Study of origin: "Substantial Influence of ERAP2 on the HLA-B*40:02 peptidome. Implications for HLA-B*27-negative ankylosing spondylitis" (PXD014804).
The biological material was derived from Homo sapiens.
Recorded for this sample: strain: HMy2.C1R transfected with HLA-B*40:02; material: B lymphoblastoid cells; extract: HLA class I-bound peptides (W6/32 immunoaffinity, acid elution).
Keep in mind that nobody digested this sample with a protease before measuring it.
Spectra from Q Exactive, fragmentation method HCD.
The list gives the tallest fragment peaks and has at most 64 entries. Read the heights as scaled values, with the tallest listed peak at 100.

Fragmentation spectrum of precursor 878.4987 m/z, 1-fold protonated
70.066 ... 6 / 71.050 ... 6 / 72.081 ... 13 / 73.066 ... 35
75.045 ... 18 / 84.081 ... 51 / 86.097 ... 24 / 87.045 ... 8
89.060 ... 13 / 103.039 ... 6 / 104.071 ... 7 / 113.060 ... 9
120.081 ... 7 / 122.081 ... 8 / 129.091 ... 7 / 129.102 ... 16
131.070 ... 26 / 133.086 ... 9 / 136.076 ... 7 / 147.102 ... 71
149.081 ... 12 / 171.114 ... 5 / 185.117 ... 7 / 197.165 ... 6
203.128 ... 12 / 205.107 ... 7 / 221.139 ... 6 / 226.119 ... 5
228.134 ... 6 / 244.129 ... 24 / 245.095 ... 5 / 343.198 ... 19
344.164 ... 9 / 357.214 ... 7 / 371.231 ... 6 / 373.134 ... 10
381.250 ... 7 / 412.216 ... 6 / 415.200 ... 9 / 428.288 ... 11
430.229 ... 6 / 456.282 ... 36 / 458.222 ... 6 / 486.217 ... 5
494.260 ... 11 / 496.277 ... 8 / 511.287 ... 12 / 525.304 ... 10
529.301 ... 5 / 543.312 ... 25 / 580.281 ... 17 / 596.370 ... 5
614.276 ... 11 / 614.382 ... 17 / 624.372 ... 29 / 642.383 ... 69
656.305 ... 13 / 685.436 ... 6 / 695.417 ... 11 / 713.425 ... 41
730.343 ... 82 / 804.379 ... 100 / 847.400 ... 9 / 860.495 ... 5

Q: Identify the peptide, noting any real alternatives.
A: KDVLSVAF
Conf.: 0.95
Alternatives: n/a

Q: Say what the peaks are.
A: 72.081 (immonium V), 84.081 (immonium K-17), 86.097 (immonium L/I), 120.081 (immonium F), 244.129 (b2), 343.198 (b3), 371.231 (int(LSVA)), 428.288 (a4), 456.282 (b4), 525.304 (b5-18), 543.312 (b5), 624.372 (b6-18), 642.383 (b6), 713.425 (b7), 860.495 (precursor-18)

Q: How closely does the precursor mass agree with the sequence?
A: m/z (calc) = 878.4982; error = +0.6 ppm.

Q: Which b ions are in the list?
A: b2, b3, b4, b5, b6 and b7.